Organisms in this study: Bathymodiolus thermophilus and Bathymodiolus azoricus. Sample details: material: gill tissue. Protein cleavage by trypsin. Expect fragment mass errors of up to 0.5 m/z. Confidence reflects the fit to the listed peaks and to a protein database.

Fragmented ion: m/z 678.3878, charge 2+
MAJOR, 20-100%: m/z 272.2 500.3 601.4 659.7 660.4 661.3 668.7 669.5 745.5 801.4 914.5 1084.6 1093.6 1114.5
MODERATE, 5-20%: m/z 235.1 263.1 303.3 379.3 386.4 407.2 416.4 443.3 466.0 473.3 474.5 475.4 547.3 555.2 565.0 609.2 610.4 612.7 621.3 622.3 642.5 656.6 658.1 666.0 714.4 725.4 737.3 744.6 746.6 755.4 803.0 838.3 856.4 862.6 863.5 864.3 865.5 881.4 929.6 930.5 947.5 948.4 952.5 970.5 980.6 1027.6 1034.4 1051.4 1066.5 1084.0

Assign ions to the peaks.
m/z 272.2: y2 +PR
m/z 443.3: y4 +GN
m/z 500.3: y5 +G
m/z 601.4: y6 +T
m/z 714.4: y7 +L
m/z 801.4: y8 +S
m/z 914.5: y9 +L
m/z 1027.6: y10 +I
m/z 1114.5: y11 +S
m/z 555.2: b5
m/z 642.5: b6 +S
m/z 755.4: b7 +L
m/z 856.4: b8 +T
m/z 970.5: b10 +GG
m/z 1084.6: b11 +N
m/z 952.5: b10-H2O

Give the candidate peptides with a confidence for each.
IQSILSLTGGNPR
How sure: 0.99
Alternatives: none found